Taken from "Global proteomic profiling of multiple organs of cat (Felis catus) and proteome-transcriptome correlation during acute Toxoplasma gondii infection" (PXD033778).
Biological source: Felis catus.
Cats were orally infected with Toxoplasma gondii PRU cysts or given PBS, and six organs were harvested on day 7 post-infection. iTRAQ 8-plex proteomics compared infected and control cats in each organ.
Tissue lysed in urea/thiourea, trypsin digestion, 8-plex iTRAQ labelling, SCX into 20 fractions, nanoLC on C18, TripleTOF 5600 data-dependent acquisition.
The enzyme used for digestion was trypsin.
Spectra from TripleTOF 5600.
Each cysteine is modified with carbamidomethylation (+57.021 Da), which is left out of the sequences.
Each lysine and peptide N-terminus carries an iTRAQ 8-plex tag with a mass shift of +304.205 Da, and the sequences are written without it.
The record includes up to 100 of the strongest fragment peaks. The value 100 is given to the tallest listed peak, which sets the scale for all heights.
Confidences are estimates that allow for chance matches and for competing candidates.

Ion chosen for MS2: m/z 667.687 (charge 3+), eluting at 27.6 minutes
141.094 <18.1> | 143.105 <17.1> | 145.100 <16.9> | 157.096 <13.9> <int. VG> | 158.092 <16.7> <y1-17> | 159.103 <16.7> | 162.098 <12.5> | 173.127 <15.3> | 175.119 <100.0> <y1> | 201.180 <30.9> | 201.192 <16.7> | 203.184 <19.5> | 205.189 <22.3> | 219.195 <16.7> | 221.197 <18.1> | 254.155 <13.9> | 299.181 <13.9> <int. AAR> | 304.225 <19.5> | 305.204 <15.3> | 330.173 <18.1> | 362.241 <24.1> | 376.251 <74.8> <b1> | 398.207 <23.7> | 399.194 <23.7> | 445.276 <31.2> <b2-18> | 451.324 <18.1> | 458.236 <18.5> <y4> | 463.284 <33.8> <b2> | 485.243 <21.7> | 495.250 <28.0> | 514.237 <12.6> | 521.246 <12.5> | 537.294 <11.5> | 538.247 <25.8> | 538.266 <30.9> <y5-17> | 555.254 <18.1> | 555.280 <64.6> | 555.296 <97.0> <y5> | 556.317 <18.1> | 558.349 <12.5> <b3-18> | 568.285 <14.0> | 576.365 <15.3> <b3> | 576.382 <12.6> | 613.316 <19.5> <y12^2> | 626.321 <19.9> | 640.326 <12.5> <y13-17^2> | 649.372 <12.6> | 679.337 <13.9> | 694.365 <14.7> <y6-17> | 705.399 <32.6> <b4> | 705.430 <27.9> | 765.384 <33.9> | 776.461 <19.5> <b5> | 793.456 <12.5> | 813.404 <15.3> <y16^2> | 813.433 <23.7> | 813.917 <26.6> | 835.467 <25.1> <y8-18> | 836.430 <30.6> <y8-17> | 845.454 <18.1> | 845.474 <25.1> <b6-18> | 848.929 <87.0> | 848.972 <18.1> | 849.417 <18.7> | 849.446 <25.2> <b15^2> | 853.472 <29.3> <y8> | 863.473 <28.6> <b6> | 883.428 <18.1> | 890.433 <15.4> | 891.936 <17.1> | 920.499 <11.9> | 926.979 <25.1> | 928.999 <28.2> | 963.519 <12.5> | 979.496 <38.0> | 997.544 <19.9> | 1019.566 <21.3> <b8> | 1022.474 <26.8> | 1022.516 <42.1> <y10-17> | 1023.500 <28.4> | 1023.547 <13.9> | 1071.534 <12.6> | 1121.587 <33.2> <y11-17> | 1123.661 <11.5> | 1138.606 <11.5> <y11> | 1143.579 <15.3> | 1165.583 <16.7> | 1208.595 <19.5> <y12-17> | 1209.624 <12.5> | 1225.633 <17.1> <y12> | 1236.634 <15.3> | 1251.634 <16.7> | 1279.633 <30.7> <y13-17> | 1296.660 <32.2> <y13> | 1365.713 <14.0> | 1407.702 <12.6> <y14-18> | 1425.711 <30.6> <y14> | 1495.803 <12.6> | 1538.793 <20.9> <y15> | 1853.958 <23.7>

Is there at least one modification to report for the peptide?
None to report.

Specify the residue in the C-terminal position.
Arginine [R].

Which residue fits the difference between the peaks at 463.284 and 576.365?
The spacing of 113.081 matches leucine or isoleucine (L/I), whose residue mass is 113.084.

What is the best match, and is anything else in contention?
ASLEASVGEAARPPGER
Assignment confidence: 0.99
Next best: none

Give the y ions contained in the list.
y1, y4, y5, y8, y11, y12, y13, y14, y15 and y16.

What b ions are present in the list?
b1, b2, b3, b4, b5, b6, b8 and b15.

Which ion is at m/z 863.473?
Peak m/z 863.473 -> b6: the first 6 residues (ASLEAS), charge 1+.